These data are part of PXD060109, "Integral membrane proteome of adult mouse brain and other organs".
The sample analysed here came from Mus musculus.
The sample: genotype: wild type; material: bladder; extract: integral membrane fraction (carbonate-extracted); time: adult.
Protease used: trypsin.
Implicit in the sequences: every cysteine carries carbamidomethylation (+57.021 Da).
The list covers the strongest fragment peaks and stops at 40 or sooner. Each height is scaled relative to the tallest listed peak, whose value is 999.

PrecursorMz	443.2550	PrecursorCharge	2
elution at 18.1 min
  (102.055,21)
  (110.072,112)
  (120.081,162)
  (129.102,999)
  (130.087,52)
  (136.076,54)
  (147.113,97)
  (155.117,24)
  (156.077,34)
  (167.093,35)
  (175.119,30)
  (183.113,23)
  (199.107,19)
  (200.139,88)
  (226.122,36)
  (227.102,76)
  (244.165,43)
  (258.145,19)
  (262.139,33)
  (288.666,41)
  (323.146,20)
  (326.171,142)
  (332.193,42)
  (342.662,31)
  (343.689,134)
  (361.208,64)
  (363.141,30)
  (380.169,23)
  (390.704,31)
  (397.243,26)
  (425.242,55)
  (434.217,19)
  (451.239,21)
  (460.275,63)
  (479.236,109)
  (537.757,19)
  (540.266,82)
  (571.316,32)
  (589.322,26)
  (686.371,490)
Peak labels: imm. E at 102.055, y1-H2O+ at 129.102, y1-NH3+ at 130.087, y1+ at 147.113, b2-NH3+ at 183.113, b2+ at 200.139, y2+ at 262.139, int(PEV) at 326.171, y6++ at 343.689, y3+ at 361.208, y4+ at 460.275, int(PEVVD) at 540.266, y5+ at 589.322, y6+ at 686.371
ID: AKPEVVDK [0.99]
Elemental formula: C39H68N10O13; Monoisotopic mass: 884.4967 Da; Matched intensity: 67%; Bonds covered: 6 of 7; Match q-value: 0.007; Protein's organism: Mus musculus; Observed mass: 884.495 Da; Stretches of unproven order: A1-K2